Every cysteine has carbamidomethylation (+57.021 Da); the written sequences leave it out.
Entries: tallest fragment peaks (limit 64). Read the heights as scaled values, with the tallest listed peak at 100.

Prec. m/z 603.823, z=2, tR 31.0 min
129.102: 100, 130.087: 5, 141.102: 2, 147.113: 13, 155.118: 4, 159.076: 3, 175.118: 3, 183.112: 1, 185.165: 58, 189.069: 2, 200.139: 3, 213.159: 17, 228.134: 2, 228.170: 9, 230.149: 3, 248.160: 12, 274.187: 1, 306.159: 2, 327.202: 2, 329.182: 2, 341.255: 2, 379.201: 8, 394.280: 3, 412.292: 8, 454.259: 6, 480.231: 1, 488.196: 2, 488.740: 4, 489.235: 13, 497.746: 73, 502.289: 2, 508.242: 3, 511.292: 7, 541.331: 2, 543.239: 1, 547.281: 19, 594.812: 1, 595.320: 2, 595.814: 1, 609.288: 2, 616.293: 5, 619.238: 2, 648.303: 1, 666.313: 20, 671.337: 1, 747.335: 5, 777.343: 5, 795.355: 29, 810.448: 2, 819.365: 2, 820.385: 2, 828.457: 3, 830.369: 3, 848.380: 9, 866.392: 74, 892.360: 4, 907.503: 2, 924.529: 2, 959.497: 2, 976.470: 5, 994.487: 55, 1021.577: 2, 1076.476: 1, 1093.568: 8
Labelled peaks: 129.102 is y1-18; 130.087 is y1-17; 147.113 is y1; 159.076 is internal-GT; 185.165 is a2; 200.139 is internal-KA; 213.159 is b2; 228.170 is internal-VK; 230.149 is y2-18; 248.160 is y2; 329.182 is internal-KAE; 341.255 is b3; 379.201 is y3; 394.280 is b4-18; 412.292 is b4; 488.740 is y9-18^2; 489.235 is y9-17^2; 497.746 is y9^2; 508.242 is y4; 541.331 is b5; 547.281 is y10^2; 594.812 is precursor-18^2; 595.320 is precursor-18^2 13C; 609.288 is y5; 648.303 is y6-18; 666.313 is y6; 777.343 is y7-18; 795.355 is y7; 848.380 is y8-18; 866.392 is y8; 976.470 is y9-18; 994.487 is y9
Peptide candidates:
1) IVKAEGTEMTK (99%)
PTMs: none
Share of listed intensity explained: 87%
Bonds covered: 10 of 10
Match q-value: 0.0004
Measured neutral mass: 1205.631 Da
Order not fixed by the main ion series: none

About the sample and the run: Sample from Dicentrarchus labrax. Sample conditions: material: blood serum. Enzyme used for proteolysis: trypsin. Measurements were performed with Orbitrap Exploris 480 as the instrument.